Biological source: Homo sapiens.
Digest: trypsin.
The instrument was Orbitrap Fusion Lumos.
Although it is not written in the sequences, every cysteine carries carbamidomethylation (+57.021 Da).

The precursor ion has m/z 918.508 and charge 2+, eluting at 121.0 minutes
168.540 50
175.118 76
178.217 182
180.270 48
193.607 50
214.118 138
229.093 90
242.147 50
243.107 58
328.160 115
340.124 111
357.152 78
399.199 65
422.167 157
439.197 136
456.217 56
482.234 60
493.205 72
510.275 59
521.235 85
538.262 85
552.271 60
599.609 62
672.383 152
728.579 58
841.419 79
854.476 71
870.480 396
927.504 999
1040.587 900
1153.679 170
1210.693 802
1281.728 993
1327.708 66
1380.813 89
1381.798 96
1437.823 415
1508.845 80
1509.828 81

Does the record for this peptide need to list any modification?
None to report.

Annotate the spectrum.
y8 927.50; y12 1281.73; y9 1040.59; y11 1210.69; y14 1437.82; y7 870.48; y10 1153.68; y5 672.38; b2 214.12; b5-NH3 439.20; b3 328.16; NN internal 229.09; y13 1380.81; b6-NH3 538.26; y15 1508.85; NNAG internal 357.15; y1 175.12; b4 399.20; NAG internal 243.11; b5 456.22; AGI internal 242.15

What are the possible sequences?
VNNAGVAGIIGPTPWLTR - high

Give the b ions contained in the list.
b2, b3, b4 and b5.

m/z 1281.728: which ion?
m/z 1281.728 is y12: the last 12 residues (AGIIGPTPWLTR), charge 1+.